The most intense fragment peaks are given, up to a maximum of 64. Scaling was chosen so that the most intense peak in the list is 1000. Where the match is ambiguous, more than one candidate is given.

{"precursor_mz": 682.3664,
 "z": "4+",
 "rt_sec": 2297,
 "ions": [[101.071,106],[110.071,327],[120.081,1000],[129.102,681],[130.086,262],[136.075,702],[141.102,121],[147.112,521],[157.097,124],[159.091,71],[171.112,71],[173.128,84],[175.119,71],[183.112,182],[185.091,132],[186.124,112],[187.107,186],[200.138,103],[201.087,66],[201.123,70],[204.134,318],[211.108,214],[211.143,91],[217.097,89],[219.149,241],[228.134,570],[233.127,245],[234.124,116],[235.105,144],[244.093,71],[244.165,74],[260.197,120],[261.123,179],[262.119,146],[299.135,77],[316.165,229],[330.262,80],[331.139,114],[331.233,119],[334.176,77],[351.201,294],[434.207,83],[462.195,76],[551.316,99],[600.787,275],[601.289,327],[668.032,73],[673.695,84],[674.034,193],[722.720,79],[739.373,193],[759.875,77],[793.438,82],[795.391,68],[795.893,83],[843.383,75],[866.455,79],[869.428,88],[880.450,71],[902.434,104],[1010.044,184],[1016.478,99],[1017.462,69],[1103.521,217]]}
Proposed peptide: INFSVFPAHQGGPHNHTISALAVALK
Chance of being right: 90%
Molecular formula: C125H192N36O33; Calculated monoisotopic mass: 2725.4453 Da; Precursor mass error: -3.2 ppm; Matched intensity: 43%; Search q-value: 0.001; Protein: Serine hydroxymethyltransferase (DASC09_007860, A0AAV5QFL8); Measured neutral mass: 2725.436 Da
Marked peaks: 101.071 imm. Q, 110.071 imm. H, 120.081 imm. F, 129.102 y(1)-H2O+, 130.086 y(1)-NH3+, 147.112 y(1)+, 200.138 a(2)+, 211.108 b(2)-NH3+, 228.134 b(2)+, 260.197 y(2)+, 316.165 internal-FPA, 331.233 y(3)+, 334.176 internal-FSV, 673.695 y(20)+++, 674.034 y(20)+++ isotope, 722.720 y(21)+++, 793.438 y(16)++, 1010.044 y(20)++

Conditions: The sample was taken from Saccharomycopsis capsularis. The protease used was trypsin. Note that the data were acquired on Q Exactive with HCD fragmentation.